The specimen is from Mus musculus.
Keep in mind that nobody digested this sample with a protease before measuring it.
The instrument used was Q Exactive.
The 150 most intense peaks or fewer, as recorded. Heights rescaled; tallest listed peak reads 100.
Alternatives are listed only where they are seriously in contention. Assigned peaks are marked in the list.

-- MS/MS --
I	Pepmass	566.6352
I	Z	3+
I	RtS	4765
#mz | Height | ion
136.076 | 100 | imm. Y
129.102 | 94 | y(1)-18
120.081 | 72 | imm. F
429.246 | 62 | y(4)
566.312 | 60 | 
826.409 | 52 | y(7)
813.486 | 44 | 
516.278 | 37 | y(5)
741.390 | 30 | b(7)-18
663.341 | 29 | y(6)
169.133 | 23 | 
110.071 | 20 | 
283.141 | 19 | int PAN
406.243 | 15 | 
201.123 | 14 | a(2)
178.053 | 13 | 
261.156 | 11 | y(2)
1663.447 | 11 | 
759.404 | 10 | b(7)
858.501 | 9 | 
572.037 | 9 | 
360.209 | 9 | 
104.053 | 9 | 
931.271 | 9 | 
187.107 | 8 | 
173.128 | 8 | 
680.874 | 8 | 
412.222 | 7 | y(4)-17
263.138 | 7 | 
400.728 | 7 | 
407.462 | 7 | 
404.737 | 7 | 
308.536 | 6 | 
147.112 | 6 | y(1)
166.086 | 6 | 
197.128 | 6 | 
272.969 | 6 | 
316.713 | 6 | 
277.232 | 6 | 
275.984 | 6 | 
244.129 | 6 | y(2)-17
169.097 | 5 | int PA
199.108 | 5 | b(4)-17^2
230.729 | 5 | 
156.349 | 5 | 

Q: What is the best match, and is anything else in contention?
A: EVKGFPTIYFSPANK, probability 99%

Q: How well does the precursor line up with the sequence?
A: The m/z calculates to 566.6348, so the error is +0.8 ppm.

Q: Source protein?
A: Protein disulfide-isomerase A3 (Pdia3, P27773), residues 446 to 460.

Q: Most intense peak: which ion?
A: For m/z 136.076, the assignment is imm. Y: the immonium ion of tyrosine.

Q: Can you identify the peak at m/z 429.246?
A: m/z 429.246 corresponds to y(4), i.e. the last 4 residues (PANK), charge 1+.